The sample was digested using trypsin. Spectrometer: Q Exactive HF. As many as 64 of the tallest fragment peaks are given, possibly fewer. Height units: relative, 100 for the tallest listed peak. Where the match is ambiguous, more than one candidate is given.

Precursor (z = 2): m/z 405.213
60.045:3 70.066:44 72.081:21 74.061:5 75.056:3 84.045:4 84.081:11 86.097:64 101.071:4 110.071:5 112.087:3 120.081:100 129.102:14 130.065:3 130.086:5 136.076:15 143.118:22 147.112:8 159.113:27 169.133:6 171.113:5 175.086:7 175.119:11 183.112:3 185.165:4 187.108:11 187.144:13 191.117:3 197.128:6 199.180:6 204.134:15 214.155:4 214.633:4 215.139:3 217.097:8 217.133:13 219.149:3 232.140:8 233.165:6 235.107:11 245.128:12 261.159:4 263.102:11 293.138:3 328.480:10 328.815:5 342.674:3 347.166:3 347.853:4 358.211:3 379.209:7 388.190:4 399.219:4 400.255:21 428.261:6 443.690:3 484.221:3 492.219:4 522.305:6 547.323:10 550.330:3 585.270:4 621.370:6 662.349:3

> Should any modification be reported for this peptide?
No reportable modification.

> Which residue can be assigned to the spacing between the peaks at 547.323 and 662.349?
That is a gap of 115.026, so it matches aspartate (D) (residue mass 115.027).

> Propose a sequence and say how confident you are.
FDFPVGK, probability 99%

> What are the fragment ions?
m/z 70.07: P immonium
m/z 72.08: V immonium
m/z 84.08: K-NH3 immonium
m/z 120.08: F immonium
m/z 129.10: y1-H2O
m/z 130.09: y1-NH3
m/z 147.11: y1
m/z 187.11: y2-NH3
m/z 204.13: y2
m/z 235.11: a2
m/z 263.10: b2
m/z 400.26: y4
m/z 547.32: y5
m/z 662.35: y6